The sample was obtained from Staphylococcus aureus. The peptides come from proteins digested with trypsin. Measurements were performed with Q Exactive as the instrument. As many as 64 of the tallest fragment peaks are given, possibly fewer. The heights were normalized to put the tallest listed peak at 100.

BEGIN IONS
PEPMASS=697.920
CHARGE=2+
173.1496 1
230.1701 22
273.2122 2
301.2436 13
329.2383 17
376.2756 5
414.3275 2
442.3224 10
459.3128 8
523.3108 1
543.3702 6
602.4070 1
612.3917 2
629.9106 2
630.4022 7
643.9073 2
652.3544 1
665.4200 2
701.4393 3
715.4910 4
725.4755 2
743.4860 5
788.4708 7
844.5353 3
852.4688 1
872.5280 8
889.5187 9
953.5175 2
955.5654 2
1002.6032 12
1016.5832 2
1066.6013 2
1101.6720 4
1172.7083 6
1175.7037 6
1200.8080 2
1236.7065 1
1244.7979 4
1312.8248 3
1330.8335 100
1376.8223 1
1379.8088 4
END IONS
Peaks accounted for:
376.2756	y1 +K(tmt)
523.3108	y2 +M(ox)
652.3544	y3 +E
852.4688	y5 +SI
953.5175	y6 +T
1066.6013	y7 +L
329.2383	b1 +(tmt)-V
442.3224	b2 +L
543.3702	b3 +T
630.4022	b4 +S
743.4860	b5 +I
872.5280	b6 +E
459.3128	y2-CH4SO
701.4393	y4-CH4SO
788.4708	y5-CH4SO
889.5187	y6-CH4SO
1002.6032	y7-CH4SO
612.3917	b4-H2O
725.4755	b5-H2O
955.5654	b7-CH4SO
301.2436	a1
414.3275	a2
602.4070	a4
715.4910	a5
844.5353	a6
230.1701	intact tag
Peptide matches:
#1 (tmt)-VLTSIEM(ox)K(tmt) (99%)
Monoisotopic mass: 1393.8256 Da
Share of listed intensity explained: 52%
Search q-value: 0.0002
Taxon: Staphylococcus aureus
Precursor neutral mass: 1393.825 Da